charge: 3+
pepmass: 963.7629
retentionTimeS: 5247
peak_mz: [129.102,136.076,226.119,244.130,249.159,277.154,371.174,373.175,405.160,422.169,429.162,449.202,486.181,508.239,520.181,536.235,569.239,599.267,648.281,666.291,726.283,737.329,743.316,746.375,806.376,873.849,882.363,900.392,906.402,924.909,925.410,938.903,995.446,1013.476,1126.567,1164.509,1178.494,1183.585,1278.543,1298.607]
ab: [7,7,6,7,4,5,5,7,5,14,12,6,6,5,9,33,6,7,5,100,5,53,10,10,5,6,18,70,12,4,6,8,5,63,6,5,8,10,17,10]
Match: DKEYPLC[+57.0215]GSNNPSEDGIIYAPFC[+57.0215]DK - 0.99
Formula: C125H185N31O44S2 | Calculated monoisotopic mass: 2888.2633 Da | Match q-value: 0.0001 | Precursor neutral mass: 2888.267 Da | Residues whose order the peaks leave open: D1-K2, P5-L6, G8-N10, P12-E14, C23-K25
Matched peaks:
y3+: 422.17
y4+: 569.24
y5+: 666.29
y6+: 737.33
y7+: 900.39
y8+: 1013.48
y9+: 1126.57
y10+: 1183.59
y11+: 1298.61
y14++: 806.38
b2+: 244.13
b3+: 373.18
b4+: 536.24
b6+: 746.38
b7+: 906.40
b10+: 1164.51
b11+: 1278.54
b16++: 882.36
b17++: 938.90
b18++: 995.45
y1-H2O+: 129.10
y5-H2O+: 648.28
b2-H2O+: 226.12
b16-NH3++: 873.85
a4+: 508.24
internal IY-CO: 249.16
internal IY: 277.15
internal PLC[+57.0215]: 371.17
internal PFC[+57.0215]: 405.16
internal PSED: 429.16
internal PSEDG: 486.18
internal PSEDGI: 599.27
Y immonium: 136.08

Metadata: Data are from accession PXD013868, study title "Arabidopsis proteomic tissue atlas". The sample was taken from Arabidopsis thaliana. Sample conditions: strain: Columbia-0; genotype: wild type. Proteins were digested with trypsin. These are HCD spectra acquired on Q Exactive HF.